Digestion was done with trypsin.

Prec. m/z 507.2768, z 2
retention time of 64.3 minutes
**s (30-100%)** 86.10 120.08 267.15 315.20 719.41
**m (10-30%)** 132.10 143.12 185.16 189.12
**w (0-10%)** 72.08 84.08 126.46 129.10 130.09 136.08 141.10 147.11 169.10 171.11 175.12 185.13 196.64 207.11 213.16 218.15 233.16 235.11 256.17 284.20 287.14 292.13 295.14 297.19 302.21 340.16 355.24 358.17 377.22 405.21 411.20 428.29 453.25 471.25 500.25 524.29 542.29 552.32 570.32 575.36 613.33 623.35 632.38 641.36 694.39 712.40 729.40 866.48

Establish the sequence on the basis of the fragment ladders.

Precursor at m/z 507.2768 and 2+, hence neutral mass 1012.539 Da.

y series, read from the C-terminus, beginning at water plus a proton (19.018):
y1 147.11: +128.09 = K
y2 218.15: +71.04 = A
y3 315.20: +97.05 = P
y4 428.29: +113.09 = L/I
y5 575.36: +147.07 = F
y6 632.38: +57.02 = G
y7 719.41: +87.03 = S
y8 866.48: +147.07 = F
Last y ion to MH+: 147.07 = F

The matched peptide is FFSGFLPAK, calculated mass 1012.538 Da. Note that the steps do not separate L from I.

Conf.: 99%
Annotated peaks:
147.11  y1
218.15  y2
315.20  y3
428.29  y4
575.36  y5
632.38  y6
719.41  y7
866.48  y8
295.14  b2
129.10  y1-H2O
130.09  y1-NH3
297.19  y3-H2O
267.15  a2
141.10  internal-PA-CO
169.10  internal-PA
207.11  internal-FS-CO
235.11  internal-FS
292.13  internal-FSG
405.21  internal-SGFL
84.08  imm. K-NH3
86.10  imm. L/I
120.08  imm. F
Probable second peptide in the scan: LVAASQAALGL/2 at m/z 507.30, with y1 132.10, y2 189.12, b2 213.16, b3 284.20, y3 302.21, b4 355.24, b6 570.32, b7 641.36, b8 712.40